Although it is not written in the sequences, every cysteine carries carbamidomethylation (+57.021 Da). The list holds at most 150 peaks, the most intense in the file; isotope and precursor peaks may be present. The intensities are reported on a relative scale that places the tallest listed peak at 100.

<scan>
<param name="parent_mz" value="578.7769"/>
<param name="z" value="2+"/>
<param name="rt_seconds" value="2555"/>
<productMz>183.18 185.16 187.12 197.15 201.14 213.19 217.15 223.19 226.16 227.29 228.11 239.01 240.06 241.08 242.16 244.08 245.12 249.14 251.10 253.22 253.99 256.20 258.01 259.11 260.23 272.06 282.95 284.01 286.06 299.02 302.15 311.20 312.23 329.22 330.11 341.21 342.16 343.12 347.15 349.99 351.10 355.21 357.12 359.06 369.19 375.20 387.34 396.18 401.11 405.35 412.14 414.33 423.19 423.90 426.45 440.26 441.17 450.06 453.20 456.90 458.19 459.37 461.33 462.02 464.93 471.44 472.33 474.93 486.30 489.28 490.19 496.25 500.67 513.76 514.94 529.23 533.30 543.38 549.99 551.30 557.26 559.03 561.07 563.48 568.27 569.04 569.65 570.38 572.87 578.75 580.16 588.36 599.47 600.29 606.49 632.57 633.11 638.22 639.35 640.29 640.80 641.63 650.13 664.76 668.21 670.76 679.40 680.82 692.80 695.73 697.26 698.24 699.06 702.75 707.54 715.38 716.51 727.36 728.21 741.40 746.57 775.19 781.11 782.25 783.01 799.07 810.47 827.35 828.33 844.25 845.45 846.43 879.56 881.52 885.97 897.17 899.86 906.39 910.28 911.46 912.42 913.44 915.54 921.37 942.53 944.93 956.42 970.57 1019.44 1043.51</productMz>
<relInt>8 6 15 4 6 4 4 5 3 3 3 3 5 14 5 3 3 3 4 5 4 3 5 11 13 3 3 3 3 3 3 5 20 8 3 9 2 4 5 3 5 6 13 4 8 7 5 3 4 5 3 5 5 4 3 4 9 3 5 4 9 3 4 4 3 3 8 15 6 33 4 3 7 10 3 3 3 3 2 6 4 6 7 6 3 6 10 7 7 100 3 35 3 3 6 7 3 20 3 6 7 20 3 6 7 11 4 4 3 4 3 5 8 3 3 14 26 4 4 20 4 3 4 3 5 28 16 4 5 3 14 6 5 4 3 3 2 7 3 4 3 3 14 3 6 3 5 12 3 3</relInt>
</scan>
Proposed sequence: (pyro)-QAEEQVNDLK
Estimated probability: 0.99
Close rivals: none
Modified residues: cyclisation to pyroglutamate on the N-terminus | Formula: C48H77N13O20 | Precursor mass error: -1.3 ppm | Matched intensity: 17% | Cleavages seen: 7 of 9 | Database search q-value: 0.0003 | Taxon: Mus musculus | Observed mass: 1155.539 Da
Fragment ions:
b2: 183.18
y2: 260.23
b3: 312.23
y3: 375.20
b4-H2O: 423.19
b4: 441.17
y4: 489.28
y4 13C: 490.19
y5: 588.36
y6: 716.51
y7: 845.45
y7 13C: 846.43

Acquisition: Material from Mus musculus was analysed. The sample: material: oncogene-expressing (E1A, HRas G12V) mouse embryonic fibroblasts; genotype: control shRNA (Renilla); medium: DMEM with 10% FBS. The peptides come from proteins digested with trypsin. Spectra were acquired by HCD fragmentation; the instrument was Orbitrap Eclipse. Fragment masses are of low resolution, good to about 0.5 m/z.